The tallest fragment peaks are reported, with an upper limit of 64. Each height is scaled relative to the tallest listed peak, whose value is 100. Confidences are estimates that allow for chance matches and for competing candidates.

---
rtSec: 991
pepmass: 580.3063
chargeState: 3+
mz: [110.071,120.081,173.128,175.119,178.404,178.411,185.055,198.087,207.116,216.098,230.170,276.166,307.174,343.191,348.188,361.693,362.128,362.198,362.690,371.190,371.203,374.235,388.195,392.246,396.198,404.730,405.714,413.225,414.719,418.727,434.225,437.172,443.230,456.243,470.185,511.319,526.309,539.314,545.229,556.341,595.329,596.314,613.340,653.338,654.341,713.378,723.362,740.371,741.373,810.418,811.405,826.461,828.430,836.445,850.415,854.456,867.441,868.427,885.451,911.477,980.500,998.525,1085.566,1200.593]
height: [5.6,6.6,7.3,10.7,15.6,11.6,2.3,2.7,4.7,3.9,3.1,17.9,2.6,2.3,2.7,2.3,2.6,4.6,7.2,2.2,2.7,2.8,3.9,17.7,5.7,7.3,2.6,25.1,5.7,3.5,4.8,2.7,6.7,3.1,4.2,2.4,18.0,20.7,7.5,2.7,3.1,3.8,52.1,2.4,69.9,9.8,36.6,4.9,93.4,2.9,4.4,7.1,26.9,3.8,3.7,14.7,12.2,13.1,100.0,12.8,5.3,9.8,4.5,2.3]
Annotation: 175.119 -> y1 +R, 276.166 -> y2 +T, 413.225 -> y3 +H, 207.116 -> y3^2+, 526.309 -> y4 +L, 613.340 -> y5 +S, 307.174 -> y5^2+, 371.203 -> y6^2+ +Q, 828.430 -> y7 +S, 414.719 -> y7^2+, 885.451 -> y8 +G, 443.230 -> y8^2+, 1085.566 -> y10 +SL, 1200.593 -> y11 +D, 392.246 -> b1 +(tmtpro)-S, 539.314 -> b2 +F, 654.341 -> b3 +D, 741.373 -> b4 +S, 854.456 -> b5 +L, 911.477 -> b6 +G, 396.198 -> y3-NH3, 595.329 -> y5-H2O, 596.314 -> y5-NH3, 362.198 -> y6-H2O^2+, 362.690 -> y6-NH3^2+, 810.418 -> y7-H2O, 811.405 -> y7-NH3, 405.714 -> y7-H2O^2+, 867.441 -> y8-H2O, 868.427 -> y8-NH3, 434.225 -> y8-H2O^2+, 723.362 -> b4-H2O, 836.445 -> b5-H2O, 980.500 -> b7-H2O, 511.319 -> a2, 713.378 -> a4, 826.461 -> a5, 198.087 -> internal SQ-H2O, 216.098 -> internal SQ, 110.071 -> imm. H, 120.081 -> imm. F
Best hit: (tmtpro)-SFDSLGSQSLHTR (near certain)
Precursor mass error: +0.0 ppm
Share of listed intensity explained: 86%
Bonds covered: 12 of 12
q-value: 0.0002
Order not shown by the fragments: none

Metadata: Sampled organism(s): Homo sapiens. The protease used was trypsin. Instrument: Orbitrap Fusion Lumos; fragmentation: HCD.